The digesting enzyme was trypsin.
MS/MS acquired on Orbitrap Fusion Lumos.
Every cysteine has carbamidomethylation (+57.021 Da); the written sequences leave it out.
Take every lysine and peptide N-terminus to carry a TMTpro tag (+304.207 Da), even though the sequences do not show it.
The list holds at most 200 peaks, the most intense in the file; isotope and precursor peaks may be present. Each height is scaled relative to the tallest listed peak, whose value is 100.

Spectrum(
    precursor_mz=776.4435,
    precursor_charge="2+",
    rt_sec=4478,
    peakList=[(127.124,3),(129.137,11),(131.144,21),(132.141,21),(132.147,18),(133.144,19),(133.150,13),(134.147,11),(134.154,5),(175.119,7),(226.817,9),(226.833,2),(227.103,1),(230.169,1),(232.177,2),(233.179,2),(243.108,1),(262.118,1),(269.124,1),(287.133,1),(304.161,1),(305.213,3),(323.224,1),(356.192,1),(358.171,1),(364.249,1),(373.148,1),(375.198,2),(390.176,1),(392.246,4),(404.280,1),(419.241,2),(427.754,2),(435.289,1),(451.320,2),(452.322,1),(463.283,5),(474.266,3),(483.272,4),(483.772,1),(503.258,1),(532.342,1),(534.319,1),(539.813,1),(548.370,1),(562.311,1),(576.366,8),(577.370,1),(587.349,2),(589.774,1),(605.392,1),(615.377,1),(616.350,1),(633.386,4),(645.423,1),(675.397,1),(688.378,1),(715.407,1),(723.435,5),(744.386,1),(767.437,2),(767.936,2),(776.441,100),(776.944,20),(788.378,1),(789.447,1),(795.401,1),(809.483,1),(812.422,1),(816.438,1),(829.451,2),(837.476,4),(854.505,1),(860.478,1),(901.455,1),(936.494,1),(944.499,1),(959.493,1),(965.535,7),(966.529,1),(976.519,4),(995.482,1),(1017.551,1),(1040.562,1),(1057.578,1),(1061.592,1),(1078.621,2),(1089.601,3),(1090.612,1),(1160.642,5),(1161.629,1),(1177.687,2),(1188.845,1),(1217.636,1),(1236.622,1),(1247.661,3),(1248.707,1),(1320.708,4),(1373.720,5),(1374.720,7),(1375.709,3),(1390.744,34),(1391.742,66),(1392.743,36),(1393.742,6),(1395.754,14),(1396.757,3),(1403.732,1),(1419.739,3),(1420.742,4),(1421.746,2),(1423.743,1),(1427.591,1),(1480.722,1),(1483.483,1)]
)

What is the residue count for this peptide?
The peptide is 11 residues long.

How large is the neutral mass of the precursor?
1550.872 Da [(m/z − 1.00728) × 2].

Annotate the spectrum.
y1+ +R 175.119
y2+ +E 304.161
y3+ +A 375.198
y4+ +V 474.266
y5+ +I 587.349
y6+ +Q 715.407
y7+ +N 829.451
y8+ +F 976.519
y9+ +L 1089.601
y10+ +A 1160.642
b1+ +S 392.246
b2+ +A 463.283
b3+ +L 576.366
b4+ +F 723.435
b5+ +N 837.476
b6+ +Q 965.535
b7+ +I 1078.621
b8+ +V 1177.687
y2-NH3+ 287.133
y3-NH3+ 358.171
y7-NH3+ 812.422
y8-NH3+ 959.493
b7-NH3+ 1061.592
a1+ 364.249
a2+ 435.289
a3+ 548.370
a5+ 809.483
precursor-H2O++ 767.437
precursor-NH3++ 767.936
precursor++ 776.441
int. NQI 356.192
int. FNQ 390.176
int. LFNQ 503.258
tag ion 305.213
reporter ion 127.124
reporter ion 129.137
reporter ion 131.144
reporter ion 132.141
reporter ion 132.147
reporter ion 133.144
reporter ion 133.150
reporter ion 134.147
reporter ion 134.154
b3+ isotope 577.370
precursor++ isotope 776.944
y9+ isotope 1090.612

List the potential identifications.
#1 SALFNQIVAER | 99%

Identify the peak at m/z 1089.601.
Ion y9+ is the peak at m/z 1089.601: the last 9 residues (LFNQIVAER), charge 1+.